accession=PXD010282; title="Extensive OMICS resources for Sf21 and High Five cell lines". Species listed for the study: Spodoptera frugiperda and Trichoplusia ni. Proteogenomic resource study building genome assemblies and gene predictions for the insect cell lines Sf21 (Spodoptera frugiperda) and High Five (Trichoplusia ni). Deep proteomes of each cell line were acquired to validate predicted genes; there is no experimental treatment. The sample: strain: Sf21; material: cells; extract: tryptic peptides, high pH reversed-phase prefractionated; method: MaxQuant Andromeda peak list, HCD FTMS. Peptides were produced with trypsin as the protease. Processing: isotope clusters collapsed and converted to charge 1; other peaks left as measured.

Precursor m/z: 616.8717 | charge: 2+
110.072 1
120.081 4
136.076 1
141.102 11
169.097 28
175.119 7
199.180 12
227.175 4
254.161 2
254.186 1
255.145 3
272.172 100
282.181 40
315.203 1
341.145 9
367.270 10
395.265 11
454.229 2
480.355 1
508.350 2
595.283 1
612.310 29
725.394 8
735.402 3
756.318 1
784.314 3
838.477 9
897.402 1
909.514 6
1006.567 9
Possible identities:
1. LLPALLPQDPR, 99%
Modified residues: none
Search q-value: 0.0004
Order not shown by the fragments: P7-D9
Annotated peaks: y1 (175.119), y2 (272.172), y5 (612.310), y6 (725.394), y7 (838.477), y8 (909.514), y9 (1006.567), b2 (227.175), b4 (395.265), b5 (508.350), y2-H2O (254.161), y2-NH3 (255.145), y5-NH3 (595.283), a2 (199.180), a4 (367.270), a5 (480.355), internal PA-CO (141.102), internal PA (169.097), internal LPA (282.181), internal PQD (341.145), internal LPQD (454.229)